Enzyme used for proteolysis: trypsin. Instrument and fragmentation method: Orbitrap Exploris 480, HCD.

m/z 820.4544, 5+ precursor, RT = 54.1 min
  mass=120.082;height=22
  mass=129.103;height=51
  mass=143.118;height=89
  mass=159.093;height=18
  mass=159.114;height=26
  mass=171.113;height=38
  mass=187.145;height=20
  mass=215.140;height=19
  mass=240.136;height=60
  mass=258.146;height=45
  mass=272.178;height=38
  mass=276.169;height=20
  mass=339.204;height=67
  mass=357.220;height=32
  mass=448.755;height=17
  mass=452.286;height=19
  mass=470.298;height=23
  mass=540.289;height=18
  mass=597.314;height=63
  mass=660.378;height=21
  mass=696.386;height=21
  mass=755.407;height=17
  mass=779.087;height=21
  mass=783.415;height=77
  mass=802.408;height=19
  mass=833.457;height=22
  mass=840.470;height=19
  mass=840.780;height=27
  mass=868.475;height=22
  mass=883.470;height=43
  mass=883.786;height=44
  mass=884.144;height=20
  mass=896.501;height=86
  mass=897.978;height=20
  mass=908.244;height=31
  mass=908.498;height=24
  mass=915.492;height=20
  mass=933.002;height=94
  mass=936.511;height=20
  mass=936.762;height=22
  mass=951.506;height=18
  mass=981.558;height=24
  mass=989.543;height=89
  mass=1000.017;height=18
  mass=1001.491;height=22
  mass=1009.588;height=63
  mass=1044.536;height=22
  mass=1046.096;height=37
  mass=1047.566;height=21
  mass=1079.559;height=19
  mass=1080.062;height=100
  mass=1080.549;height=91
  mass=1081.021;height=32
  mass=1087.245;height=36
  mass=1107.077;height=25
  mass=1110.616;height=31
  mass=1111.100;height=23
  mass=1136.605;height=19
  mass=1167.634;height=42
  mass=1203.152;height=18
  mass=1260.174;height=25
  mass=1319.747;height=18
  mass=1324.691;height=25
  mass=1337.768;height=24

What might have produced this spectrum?
GISVLIEKPIADTIENANEIIAEAEKNNVILSVGHVER (99%)

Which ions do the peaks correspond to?
540.289: y4; 597.314: y5; 696.386: y6; 783.415: y7; 896.501: y8; 448.755: y8 2+; 1009.588: y9; 933.002: y17 2+; 989.543: y18 2+; 1046.096: y19 2+; 1110.616: y20 2+; 1167.634: y21 2+; 1203.152: y22 2+; 1260.174: y23 2+; 1324.691: y24 2+; 883.470: y24 3+; 171.113: b2; 258.146: b3; 357.220: b4; 470.298: b5; 1337.768: b13; 240.136: b3-H2O; 339.204: b4-H2O; 452.286: b5-H2O; 1319.747: b13-H2O; 660.378: b13-H2O 2+; 143.118: a2; 187.145: int(TI-CO); 215.140: int(TI)

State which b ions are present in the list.
b2, b3, b4, b5 and b13.

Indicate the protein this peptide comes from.
UDP-N-acetylglucosamine 3-dehydrogenase (MMP0352, Q6M0B9, Methanococcus maripaludis), residues 88 to 125.

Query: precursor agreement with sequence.
The computed m/z is 820.4474; the error is therefore +8.5 ppm.

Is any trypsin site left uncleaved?
1 skipped, after K26.